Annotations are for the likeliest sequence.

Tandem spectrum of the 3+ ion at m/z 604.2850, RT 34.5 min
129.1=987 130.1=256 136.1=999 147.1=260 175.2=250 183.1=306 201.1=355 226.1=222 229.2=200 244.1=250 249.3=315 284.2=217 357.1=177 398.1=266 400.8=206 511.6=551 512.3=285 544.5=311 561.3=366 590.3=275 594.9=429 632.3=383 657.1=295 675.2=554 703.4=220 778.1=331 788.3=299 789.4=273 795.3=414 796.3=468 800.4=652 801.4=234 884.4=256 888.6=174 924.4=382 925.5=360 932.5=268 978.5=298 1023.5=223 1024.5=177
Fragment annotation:
m/z 147.1: y1
m/z 284.2: y2
m/z 398.1: y3
m/z 561.3: y4
m/z 632.3: y5
m/z 795.3: y6
m/z 924.4: y7
m/z 1023.5: y8
m/z 675.2: b6
m/z 788.3: b7
m/z 590.3: b10^2+
m/z 129.1: y1-H2O
m/z 512.3: y8^2+ or b5
m/z 136.1: immonium Y
m/z 1024.5: y8 isotope
Match: HSEASYIVEYAYNHK - firm
Elemental formula: C82H115N21O26
Theoretical neutral mass: 1809.8322 Da
Precursor mass error: +0.5 ppm
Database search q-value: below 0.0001
Precursor neutral mass: 1809.833 Da
Residues whose order the peaks leave open: H1-Y6

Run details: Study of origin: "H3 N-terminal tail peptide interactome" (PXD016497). The sample derives from Xenopus laevis. Conditions of this sample: material: egg extract; extract: biotinylated H3.3 N-terminal tail peptide pull-down, streptavidin beads. Protease: trypsin. The instrument in this experiment was Orbitrap Fusion; ions were fragmented by HCD. Expect fragment mass errors of up to 0.5 m/z.